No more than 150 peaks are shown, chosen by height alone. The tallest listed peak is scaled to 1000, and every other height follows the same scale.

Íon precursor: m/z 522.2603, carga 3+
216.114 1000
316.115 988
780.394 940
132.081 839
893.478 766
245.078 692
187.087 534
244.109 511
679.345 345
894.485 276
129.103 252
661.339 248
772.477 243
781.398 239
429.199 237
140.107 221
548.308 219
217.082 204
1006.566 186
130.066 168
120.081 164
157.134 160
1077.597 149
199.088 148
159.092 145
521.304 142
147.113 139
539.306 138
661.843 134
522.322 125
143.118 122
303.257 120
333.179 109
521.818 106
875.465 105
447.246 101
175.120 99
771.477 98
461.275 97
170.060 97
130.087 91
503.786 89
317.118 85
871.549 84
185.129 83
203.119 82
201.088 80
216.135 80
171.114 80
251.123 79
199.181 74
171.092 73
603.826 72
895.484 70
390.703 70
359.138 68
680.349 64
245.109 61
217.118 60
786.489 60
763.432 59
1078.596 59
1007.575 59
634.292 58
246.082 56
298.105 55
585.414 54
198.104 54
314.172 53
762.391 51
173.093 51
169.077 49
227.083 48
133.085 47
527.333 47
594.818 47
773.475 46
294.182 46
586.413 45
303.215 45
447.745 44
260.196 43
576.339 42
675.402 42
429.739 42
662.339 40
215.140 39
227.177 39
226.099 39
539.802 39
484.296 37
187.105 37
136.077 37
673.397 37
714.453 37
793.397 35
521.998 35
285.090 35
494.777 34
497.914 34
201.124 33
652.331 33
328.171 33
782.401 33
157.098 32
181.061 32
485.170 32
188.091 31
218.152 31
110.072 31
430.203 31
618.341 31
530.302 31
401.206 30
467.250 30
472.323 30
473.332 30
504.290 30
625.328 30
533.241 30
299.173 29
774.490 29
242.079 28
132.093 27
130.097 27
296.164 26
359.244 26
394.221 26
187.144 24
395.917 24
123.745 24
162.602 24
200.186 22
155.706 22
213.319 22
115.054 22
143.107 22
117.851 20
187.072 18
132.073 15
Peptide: GWDEALLTMSKGEK
Probability: 99%
Mods: none; Elemental formula: C68H109N17O23S; Monoisotopic mass: 1563.7603 Da; Precursor error: -0.8 ppm; Share of listed intensity explained: 65%; From protein: Peptidyl-prolyl cis-trans isomerase FKBP3 (FKBP3, Q00688); Location: 174-187; Species: Homo sapiens; Precursor neutral mass: 1563.759 Da
Peak assignments: 147.113 [y1] | 333.179 [y3] | 461.275 [y4] | 548.308 [y5] | 679.345 [y6] | 780.394 [y7] | 390.703 [y7^2+] | 893.478 [y8] | 447.246 [y8^2+] | 1006.566 [y9] | 503.786 [y9^2+] | 1077.597 [y10] | 539.306 [y10^2+] | 603.826 [y11^2+] | 661.339 [y12^2+] | 244.109 [b2] | 359.138 [b3] | 129.103 [y1-H2O] | 130.087 [y1-NH3] | 130.066 [y2-NH3^2+] | 530.302 [y5-H2O] | 762.391 [y7-H2O] | 875.465 [y8-H2O] | 494.777 [y9-H2O^2+] | 594.818 [y11-H2O^2+] | 652.331 [y12-H2O^2+] | 226.099 [b2-H2O] | 216.114 [a2] | 157.134 [internal AL-CO] | 173.093 [internal EA-CO] | 185.129 [internal AL] | 187.072 [internal GE] | 187.144 [internal LT-CO] | 199.181 [internal LL-CO] | 201.088 [internal EA] | 215.140 [internal LT] | 216.135 [internal SK] | 217.082 [internal DE-CO] | 227.177 [internal LL] | 245.078 [internal DE] | 296.164 [internal EAL-H2O] | 298.105 [internal DEA-H2O] | 314.172 [internal EAL] | 316.115 [internal DEA] | 429.199 [internal DEAL] | 159.092 [W immonium] | 200.186 [internal LL-CO 13C] | 217.118 [a2 13C] | 246.082 [internal DE 13C] | 317.118 [internal DEA 13C] | 430.203 [internal DEAL 13C] | 447.745 [y8^2+ 13C] | 504.290 [y9^2+ 13C] | 661.843 [y12^2+ 13C] | 662.339 [y12^2+ 13C2] | 680.349 [y6 13C] | 781.398 [y7 13C] | 782.401 [y7 13C2] | 894.485 [y8 13C] | 895.484 [y8 13C2] | 1007.575 [y9 13C] | 1078.596 [y10 13C]

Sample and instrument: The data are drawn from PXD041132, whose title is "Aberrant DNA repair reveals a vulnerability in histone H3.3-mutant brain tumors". This sample is of Homo sapiens origin. Peptides were produced with trypsin as the protease. Instrument: Q Exactive HF; fragmentation: HCD.